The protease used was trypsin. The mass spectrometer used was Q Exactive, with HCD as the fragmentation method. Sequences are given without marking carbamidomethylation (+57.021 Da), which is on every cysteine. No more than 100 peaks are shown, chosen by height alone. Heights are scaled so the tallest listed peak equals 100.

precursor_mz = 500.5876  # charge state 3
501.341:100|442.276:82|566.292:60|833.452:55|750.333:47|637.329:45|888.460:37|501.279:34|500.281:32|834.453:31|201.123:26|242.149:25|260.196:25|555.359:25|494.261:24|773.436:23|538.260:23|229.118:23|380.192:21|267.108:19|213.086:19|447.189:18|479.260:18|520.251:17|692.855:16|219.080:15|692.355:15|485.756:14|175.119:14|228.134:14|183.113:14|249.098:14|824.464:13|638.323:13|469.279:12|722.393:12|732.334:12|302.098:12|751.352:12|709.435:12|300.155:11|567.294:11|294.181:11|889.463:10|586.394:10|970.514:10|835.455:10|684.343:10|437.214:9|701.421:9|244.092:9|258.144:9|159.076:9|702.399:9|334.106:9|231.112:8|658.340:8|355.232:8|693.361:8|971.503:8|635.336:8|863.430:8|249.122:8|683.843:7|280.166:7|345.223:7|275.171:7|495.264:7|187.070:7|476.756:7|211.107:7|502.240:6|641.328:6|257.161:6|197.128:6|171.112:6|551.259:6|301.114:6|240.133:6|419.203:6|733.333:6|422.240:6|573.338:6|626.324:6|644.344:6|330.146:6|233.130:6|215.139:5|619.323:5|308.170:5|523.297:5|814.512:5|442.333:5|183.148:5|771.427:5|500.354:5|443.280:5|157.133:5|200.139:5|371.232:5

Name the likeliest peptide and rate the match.
EHIGTPDIASGFQK
Assignment confidence: 0.99

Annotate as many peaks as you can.
y2+ (275.171), y3+ (422.240), y4+ (479.260), y4++ (240.133), y5+ (566.292), y6+ (637.329), b2+ (267.108), b3+ (380.192), b4+ (437.214), b5+ (538.260), b7+ (750.333), b8+ (863.430), y2-H2O+ (257.161), y2-NH3+ (258.144), y6-H2O+ (619.323), b2-H2O+ (249.098), b4-H2O+ (419.203), b5-H2O+ (520.251), b7-H2O+ (732.334), b10-H2O++ (502.240), internal-DIA (300.155), internal-HIG (308.170), y5+ M+1 (567.294), b7-H2O+ M+1 (733.333)

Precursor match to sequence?
The error is -0.4 ppm, given a calculated m/z of 500.5878.

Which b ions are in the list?
b2, b3, b4, b5, b7 and b8.

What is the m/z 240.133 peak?
The peak at m/z 240.133 is y4++: the last 4 residues (GFQK), charge 2+.